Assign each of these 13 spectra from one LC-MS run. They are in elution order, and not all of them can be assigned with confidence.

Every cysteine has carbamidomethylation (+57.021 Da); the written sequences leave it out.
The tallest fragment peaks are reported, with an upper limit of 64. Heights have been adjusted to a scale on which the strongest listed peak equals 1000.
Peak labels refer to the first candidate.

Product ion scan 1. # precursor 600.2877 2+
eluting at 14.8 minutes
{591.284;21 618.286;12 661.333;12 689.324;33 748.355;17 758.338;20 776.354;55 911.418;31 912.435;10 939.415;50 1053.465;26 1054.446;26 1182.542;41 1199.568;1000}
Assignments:
mz,ion
618.286,b6+
689.324,b7+
776.354,b8+
939.415,b9+
1053.465,b10+
758.338,b8-H2O+
661.333,a7+
591.284,parent-H2O++
1199.568,parent+
Rank 1: RESSTGASYNK (prob. 0.99)

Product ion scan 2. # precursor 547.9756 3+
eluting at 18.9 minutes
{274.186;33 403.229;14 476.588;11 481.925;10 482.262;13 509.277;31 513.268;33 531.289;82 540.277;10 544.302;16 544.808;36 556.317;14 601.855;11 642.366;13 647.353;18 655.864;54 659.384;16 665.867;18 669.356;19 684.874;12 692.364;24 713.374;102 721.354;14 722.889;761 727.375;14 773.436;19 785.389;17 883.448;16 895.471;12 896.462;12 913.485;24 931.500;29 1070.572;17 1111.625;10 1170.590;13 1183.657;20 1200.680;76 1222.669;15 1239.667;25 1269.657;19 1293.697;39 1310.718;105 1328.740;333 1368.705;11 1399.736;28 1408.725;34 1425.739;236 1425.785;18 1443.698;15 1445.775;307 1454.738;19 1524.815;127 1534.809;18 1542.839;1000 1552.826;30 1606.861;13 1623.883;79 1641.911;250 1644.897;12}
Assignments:
mz,ion
274.186,y2+
403.229,y3+
531.289,y4+
659.384,y5+
773.436,y6+
931.500,y8+
544.302,y9++
1200.680,y10+
1328.740,y11+
481.925,y12+++
1542.839,y13+
1111.625,b10+
556.317,b10++
1239.667,b11+
1368.705,b12+
684.874,b12++
642.366,y5-NH3+
913.485,y8-H2O+
1070.572,y9-NH3+
1183.657,y10-NH3+
1310.718,y11-H2O+
655.864,y11-H2O++
1425.739,y12-H2O+
713.374,y12-H2O++
1524.815,y13-H2O+
1222.669,b11-NH3+
1641.911,parent+
482.262,y12+++ isotope
Rank 1: VVN(+0.98)QIRGTNKQEVR (prob. 0.75) / VVNQ(+0.98)IRGTNKQEVR (prob. 0.10)
Positional isomers that this scan does not fully resolve.

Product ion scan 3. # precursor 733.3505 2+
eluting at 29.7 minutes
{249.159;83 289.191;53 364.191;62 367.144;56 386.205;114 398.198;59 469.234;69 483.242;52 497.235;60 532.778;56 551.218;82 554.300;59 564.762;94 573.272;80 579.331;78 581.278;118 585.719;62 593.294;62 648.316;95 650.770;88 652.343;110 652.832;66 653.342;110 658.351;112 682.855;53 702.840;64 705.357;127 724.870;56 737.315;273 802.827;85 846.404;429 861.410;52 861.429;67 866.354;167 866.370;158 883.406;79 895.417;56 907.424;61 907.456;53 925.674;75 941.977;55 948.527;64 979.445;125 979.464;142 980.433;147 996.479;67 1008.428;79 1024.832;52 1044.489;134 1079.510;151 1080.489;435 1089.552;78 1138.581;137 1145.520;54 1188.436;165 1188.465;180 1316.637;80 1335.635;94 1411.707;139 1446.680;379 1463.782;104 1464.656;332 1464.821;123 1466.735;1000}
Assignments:
mz,ion
551.218,y4+
737.315,y6+
866.354,y7+
979.445,y8+
1080.489,y9+
386.205,b4+
581.278,y10-H2O++
Rank 1: ATNVTLQ(+0.98)SVDECK (prob. 0.85)

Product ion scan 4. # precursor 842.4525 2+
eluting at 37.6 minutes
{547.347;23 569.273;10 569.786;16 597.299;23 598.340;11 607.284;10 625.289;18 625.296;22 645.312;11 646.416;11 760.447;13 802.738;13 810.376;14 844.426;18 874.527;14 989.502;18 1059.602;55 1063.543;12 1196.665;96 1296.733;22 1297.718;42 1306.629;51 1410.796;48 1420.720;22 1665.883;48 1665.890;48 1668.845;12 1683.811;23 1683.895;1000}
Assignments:
mz,ion
547.347,y5+
646.416,y6+
874.527,y8+
1059.602,y10+
1196.665,y11+
1297.718,y12+
1410.796,y13+
625.296,b6+
810.376,b8+
607.284,b6-H2O+
1420.720,b14-H2O+
597.299,a6+
1683.895,parent+
Rank 1: SGEITHGQIN(+0.98)VSTLVK (prob. 0.75)

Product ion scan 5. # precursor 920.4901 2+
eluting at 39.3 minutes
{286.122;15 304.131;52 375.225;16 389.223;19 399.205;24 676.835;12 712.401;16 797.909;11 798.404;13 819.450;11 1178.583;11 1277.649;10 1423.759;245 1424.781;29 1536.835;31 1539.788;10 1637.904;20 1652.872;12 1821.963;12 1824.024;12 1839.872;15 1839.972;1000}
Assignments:
mz,ion
375.225,y3+
1423.759,y13+
1536.835,y14+
1637.904,y15+
819.450,y15++
304.131,b3+
676.835,b13++
797.909,b15++
286.122,b3-H2O+
399.205,b4-H2O+
1839.972,parent+
798.404,b15++ isotope
Rank 1: MATIPIGDEGRNPIEVK (prob. 0.90)

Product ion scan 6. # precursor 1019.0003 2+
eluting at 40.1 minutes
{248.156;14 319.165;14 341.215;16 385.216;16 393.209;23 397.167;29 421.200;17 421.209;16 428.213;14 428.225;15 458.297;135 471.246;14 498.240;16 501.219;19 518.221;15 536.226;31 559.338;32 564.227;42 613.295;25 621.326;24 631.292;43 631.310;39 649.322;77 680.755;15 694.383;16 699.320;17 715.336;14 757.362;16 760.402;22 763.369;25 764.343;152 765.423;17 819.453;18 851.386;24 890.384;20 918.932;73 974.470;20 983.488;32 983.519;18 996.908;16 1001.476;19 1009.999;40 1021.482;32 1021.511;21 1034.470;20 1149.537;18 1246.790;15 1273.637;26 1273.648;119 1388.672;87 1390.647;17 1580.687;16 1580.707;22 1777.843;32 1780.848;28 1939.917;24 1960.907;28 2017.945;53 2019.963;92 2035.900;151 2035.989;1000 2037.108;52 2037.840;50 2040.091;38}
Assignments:
mz,ion
248.156,y2+
458.297,y4+
559.338,y5+
1273.648,y11+
1388.672,y12+
918.932,y16++
421.209,b4+
536.226,b5+
649.322,b6+
764.343,b7+
518.221,b5-H2O+
631.310,b6-H2O+
393.209,a4+
621.326,a6+
1009.999,parent-H2O++
Rank 1: TVGYN(+0.98)IDPQTEQMTPITK (prob. 0.90)

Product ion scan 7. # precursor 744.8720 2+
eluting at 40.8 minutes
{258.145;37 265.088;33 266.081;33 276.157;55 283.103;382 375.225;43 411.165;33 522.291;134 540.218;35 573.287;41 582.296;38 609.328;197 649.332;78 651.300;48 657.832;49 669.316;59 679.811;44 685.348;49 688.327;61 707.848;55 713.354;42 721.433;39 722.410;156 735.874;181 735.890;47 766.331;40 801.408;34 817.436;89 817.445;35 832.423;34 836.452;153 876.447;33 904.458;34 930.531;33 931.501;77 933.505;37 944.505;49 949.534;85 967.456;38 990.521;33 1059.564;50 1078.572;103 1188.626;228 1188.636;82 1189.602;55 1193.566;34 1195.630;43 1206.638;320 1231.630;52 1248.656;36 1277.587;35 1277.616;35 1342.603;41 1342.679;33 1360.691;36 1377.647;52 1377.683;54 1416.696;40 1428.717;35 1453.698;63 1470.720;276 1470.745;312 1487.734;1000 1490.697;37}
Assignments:
mz,ion
276.157,y2+
375.225,y3+
522.291,y4+
609.328,y5+
722.410,y6+
836.452,y7+
949.534,y8+
1078.572,y9+
1206.638,y10+
283.103,b3+
411.165,b4+
967.456,b9+
1342.603,b12+
258.145,y2-H2O+
1188.626,y10-H2O+
1189.602,y10-NH3+
707.848,y12-NH3++
265.088,b3-H2O+
266.081,b3-NH3+
735.874,parent-H2O++
Rank 1: GN(-17.03)QQEINLSFVEK (prob. 0.50) / GNQ(-17.03)QEINLSFVEK (prob. 0.20)
Positional isomers that this scan does not fully resolve.

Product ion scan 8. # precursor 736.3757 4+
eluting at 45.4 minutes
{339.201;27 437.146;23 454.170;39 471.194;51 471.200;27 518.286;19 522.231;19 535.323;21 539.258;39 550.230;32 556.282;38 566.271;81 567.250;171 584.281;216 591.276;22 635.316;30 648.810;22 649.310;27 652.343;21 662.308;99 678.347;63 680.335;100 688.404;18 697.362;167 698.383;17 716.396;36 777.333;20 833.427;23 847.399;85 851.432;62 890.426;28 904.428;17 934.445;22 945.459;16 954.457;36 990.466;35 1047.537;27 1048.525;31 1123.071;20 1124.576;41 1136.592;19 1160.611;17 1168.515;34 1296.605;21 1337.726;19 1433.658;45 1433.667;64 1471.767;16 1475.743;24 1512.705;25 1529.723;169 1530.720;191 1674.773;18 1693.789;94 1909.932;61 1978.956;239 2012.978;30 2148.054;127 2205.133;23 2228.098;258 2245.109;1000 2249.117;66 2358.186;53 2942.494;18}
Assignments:
mz,ion
591.276,y5+
662.308,y6+
777.333,y7+
890.426,y8+
1168.515,y10+
1296.605,y11+
648.810,y11++
1433.667,y12+
1530.720,y13+
1693.789,y14+
847.399,y14++
954.457,y16++
1978.956,y17+
471.194,b4+
584.281,b5+
697.362,b6+
851.432,b8+
1136.592,b11+
1512.705,y13-H2O+
945.459,y16-H2O++
2228.098,y20-H2O+
454.170,b4-NH3+
566.271,b5-H2O+
567.250,b5-NH3+
680.335,b6-NH3+
833.427,b8-H2O+
556.282,a5+
339.201,internal-PGIA
649.310,y11++ isotope
Rank 1: QNNNLIPGIATLYPHKYDIDANNQ(+0.98)SK (prob. 0.40) / QNNNLIPGIATLYPHKYDIDAN(+0.98)NQSK (prob. 0.30) / QNNNLIPGIATLYPHKYDIDANN(+0.98)QSK (prob. 0.30)
Positional isomers that this scan does not fully resolve.

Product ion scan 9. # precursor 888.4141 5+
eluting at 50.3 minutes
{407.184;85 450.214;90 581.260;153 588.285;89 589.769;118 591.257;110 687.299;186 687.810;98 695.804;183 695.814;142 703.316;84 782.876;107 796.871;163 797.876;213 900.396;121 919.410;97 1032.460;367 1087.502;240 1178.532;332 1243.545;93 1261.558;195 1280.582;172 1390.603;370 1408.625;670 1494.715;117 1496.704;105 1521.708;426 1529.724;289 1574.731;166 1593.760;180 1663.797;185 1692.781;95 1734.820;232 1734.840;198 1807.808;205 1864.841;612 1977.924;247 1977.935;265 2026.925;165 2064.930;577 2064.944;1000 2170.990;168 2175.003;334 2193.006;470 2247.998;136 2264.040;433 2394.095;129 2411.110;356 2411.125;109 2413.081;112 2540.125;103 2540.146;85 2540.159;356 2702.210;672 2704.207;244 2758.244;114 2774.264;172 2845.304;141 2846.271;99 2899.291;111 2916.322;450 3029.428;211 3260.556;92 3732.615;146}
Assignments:
mz,ion
1529.724,y14+
1692.781,y15+
1807.808,y16+
1864.841,y17+
1977.924,y18+
2064.944,y19+
2193.006,y20+
2264.040,y21+
2411.110,y22+
2540.159,y23+
2774.264,y25+
2845.304,y26+
2916.322,y27+
3029.428,y28+
588.285,b5+
1178.532,b10+
589.769,b10++
1408.625,b12+
1521.708,b13+
796.871,b14++
1663.797,b15+
1734.820,b16+
2026.925,b18+
1087.502,b19++
1261.558,b34+++
1280.582,b35+++
2175.003,y20-H2O+
2394.095,y22-NH3+
2899.291,y27-NH3+
407.184,b7-NH3++
900.396,b8-NH3+
450.214,b8-H2O++
581.260,b10-NH3++
1390.603,b12-H2O+
695.814,b12-H2O++
1574.731,b14-H2O+
Rank 1: RPNGYNQSNFTQ(+0.98)IAAAYEFAQSIGDYSTNSPNHHGTPPQR at M+1 (prob. 0.90)

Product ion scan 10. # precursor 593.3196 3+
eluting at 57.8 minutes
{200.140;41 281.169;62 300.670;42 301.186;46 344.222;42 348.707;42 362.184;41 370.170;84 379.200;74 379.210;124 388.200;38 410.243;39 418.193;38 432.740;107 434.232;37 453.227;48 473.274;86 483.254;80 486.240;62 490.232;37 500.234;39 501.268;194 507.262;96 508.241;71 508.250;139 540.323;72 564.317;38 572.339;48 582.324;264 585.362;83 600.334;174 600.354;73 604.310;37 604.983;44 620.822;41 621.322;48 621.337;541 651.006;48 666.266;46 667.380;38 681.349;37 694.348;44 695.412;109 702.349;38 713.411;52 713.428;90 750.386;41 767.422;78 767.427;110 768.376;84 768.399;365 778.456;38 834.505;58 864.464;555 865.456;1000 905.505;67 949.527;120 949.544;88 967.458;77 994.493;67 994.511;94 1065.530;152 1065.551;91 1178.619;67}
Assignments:
mz,ion
379.210,y3+
508.250,y4+
621.337,y5+
768.399,y6+
865.456,y7+
994.493,y8+
1065.530,y9+
1178.619,y10+
501.268,b5+
600.334,b6+
713.411,b7+
362.184,y3-NH3+
604.310,y5-NH3+
483.254,b5-H2O+
582.324,b6-H2O+
695.412,b7-H2O+
767.427,b8-NH3+
473.274,a5+
572.339,a6+
Rank 1: TISQAVIAEPFLQ(+0.98)GFR (prob. 0.99)

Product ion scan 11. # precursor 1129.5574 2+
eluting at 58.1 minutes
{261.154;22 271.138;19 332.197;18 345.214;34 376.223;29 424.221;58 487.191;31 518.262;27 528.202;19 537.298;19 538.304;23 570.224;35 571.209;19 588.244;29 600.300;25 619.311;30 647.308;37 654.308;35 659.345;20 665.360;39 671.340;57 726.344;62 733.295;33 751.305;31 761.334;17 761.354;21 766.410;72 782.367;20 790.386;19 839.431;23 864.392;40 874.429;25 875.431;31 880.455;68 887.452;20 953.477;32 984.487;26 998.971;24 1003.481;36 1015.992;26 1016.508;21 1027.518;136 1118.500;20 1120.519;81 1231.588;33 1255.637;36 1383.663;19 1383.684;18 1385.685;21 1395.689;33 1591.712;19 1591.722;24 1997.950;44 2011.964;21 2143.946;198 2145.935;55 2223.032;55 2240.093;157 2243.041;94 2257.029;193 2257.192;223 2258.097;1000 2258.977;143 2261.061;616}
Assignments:
mz,ion
261.154,y2+
424.221,y3+
537.298,y4+
665.360,y5+
766.410,y6+
880.455,y7+
1027.518,y8+
1255.637,y10+
332.197,b3+
518.262,b5+
647.308,b6+
761.354,b7+
874.429,b8+
1003.481,b9+
1118.500,b10+
1231.588,b11+
1997.950,b17+
619.311,y10-H2O++
2258.097,parent+
Rank 1: FLAADENIQ(+0.98)DIFNTQIYNK (prob. 0.85) / FLAADEN(+0.98)IQDIFNTQIYNK (prob. 0.10)
Positional isomers that this scan does not fully resolve.

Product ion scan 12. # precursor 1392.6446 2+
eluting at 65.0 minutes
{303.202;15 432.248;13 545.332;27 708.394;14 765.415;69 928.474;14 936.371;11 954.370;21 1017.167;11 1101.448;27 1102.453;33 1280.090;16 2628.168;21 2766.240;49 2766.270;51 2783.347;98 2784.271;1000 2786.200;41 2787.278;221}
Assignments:
mz,ion
303.202,y3+
432.248,y4+
545.332,y5+
708.394,y6+
765.415,y7+
928.474,y8+
2628.168,y23+
954.370,b9+
1101.448,b10+
936.371,b9-H2O+
2784.271,parent+
1102.453,b10+ isotope
Rank 1: GVADDFFSDFPQSSNQ(+0.98)LYGYLEGVK (prob. 0.25) / GVADDFFSDFPQSSNQLYGYLEGVK at M+1 (prob. 0.20) / GVADDFFSDFPQ(+0.98)SSNQLYGYLEGVK (prob. 0.20) / GVADDFFSDFPQSSN(+0.98)QLYGYLEGVK (prob. 0.20)

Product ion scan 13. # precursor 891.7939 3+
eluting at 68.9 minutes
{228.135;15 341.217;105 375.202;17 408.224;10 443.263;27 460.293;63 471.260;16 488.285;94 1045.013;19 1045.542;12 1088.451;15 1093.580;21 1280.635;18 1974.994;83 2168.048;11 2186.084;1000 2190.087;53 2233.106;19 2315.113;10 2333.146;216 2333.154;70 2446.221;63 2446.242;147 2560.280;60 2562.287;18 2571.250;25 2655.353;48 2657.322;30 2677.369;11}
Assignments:
mz,ion
1088.451,y9+
1974.994,y17+
1045.013,y18++
2186.084,y19+
2333.146,y20+
2446.242,y21+
2560.280,y22+
1280.635,y22++
228.135,b2+
341.217,b3+
488.285,b4+
2168.048,y19-H2O+
2315.113,y20-H2O+
471.260,b4-NH3+
460.293,a4+
375.202,internal-NLF
408.224,internal-PNPV
Rank 1: INLFPNPVIDILHVTNMTSEDYK (prob. 0.90)

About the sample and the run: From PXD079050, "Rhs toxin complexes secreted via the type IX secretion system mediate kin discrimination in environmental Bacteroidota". The sample was taken from Chryseobacterium nematophagum. Experimental condition: material: culture supernatant (secreted proteins); genotype: wild type; time: overnight culture; extract: TCA precipitation. Digestion of the proteins employed trypsin. Spectra were acquired on timsTOF HT.